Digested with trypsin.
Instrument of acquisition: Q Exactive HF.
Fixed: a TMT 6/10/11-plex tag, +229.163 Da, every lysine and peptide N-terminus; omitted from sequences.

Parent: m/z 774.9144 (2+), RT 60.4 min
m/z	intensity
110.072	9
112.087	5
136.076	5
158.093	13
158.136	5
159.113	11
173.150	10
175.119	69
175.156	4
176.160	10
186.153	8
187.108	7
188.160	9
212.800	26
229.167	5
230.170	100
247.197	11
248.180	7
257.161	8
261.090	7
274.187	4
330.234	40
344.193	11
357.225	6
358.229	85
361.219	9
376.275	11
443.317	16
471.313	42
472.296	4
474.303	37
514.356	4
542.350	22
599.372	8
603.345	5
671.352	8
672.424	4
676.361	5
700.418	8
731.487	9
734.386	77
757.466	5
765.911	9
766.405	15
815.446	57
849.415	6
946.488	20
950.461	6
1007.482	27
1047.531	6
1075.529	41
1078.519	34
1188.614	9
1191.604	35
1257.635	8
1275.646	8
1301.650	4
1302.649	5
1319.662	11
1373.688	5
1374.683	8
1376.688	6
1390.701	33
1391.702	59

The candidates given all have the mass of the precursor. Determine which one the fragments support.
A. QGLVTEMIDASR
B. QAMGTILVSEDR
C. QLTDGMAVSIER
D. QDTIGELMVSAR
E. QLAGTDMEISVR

The answer is E. The number of matched b and y ions is 4 for A, 4 for B, 8 for C, 5 for D and 21 for E.

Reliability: 0.99
Peak identities: 112.09 (Imm-R-NH3) | 158.09 (y1-NH3) | 159.11 (int. SV-CO) | 175.12 (y1) | 187.11 (int. SV) | 230.17 (cleaved tag) | 257.16 (y2-NH3) | 261.09 (int. ME) | 274.19 (y2) | 330.23 (a1) | 344.19 (y3-NH3) | 358.23 (b1) | 361.22 (y3) | 443.32 (a2) | 471.31 (b2) | 474.30 (y4) | 514.36 (a3) | 542.35 (b3) | 599.37 (b4) | 603.35 (y5) | 672.42 (a5) | 700.42 (b5) | 734.39 (y6) | 765.91 (precursor-H2O(2+)) | 766.41 (precursor-NH3(2+)) | 815.45 (b6) | 849.42 (y7) | 946.49 (b7) | 950.46 (y8) | 1007.48 (y9) | 1047.53 (a8) | 1075.53 (b8) | 1078.52 (y10) | 1188.61 (b9) | 1191.60 (y11) | 1257.64 (b10-H2O) | 1275.65 (b10)